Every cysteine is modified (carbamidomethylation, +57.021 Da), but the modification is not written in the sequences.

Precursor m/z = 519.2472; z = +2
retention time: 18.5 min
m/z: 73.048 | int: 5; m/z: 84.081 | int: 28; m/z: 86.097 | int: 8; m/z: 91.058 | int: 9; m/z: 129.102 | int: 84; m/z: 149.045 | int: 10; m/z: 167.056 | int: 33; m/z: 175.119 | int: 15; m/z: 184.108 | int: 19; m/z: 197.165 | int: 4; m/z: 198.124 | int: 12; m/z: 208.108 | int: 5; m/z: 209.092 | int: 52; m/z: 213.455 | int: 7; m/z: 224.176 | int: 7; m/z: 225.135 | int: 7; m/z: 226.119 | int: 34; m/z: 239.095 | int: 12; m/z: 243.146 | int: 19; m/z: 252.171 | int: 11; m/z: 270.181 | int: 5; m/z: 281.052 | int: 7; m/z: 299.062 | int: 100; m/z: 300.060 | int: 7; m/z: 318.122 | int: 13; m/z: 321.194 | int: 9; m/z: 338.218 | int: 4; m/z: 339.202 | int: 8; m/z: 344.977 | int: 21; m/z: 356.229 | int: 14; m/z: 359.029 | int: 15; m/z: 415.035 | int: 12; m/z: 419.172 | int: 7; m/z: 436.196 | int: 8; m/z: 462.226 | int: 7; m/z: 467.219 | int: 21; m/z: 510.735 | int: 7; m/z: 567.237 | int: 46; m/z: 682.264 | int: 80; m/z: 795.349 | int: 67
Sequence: NKIDMTCR
Confidence: very high, 99%
Modifications: only the fixed ones; Formula: C40H72N14O14S2; Monoisotopic mass: 1036.4794 Da; Matched intensity: 44%; Backbone bonds with an ion: 6 of 7; Taxon: Dreissena polymorpha; Precursor neutral mass: 1036.480 Da; Order not fixed by the main ion series: T6-C7
Fragment matches: 175.119 is y1, 436.196 is y3, 567.237 is y4, 682.264 is y5, 795.349 is y6, 462.226 is y7^2, 243.146 is b2, 356.229 is b3, 318.122 is y2-NH3, 419.172 is y3-NH3, 225.135 is b2-H2O, 226.119 is b2-NH3, 338.218 is b3-H2O, 339.202 is b3-NH3, 510.735 is parent-NH3^2, 84.081 is Imm-K-NH3, 86.097 is Imm-L/I

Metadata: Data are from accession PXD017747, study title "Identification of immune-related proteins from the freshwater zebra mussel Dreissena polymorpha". Sample organism: Dreissena polymorpha. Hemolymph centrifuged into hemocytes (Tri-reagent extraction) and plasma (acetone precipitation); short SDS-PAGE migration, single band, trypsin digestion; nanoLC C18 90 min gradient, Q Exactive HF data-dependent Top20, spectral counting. For digestion, trypsin was used. Acquisition instrument: Q Exactive HF.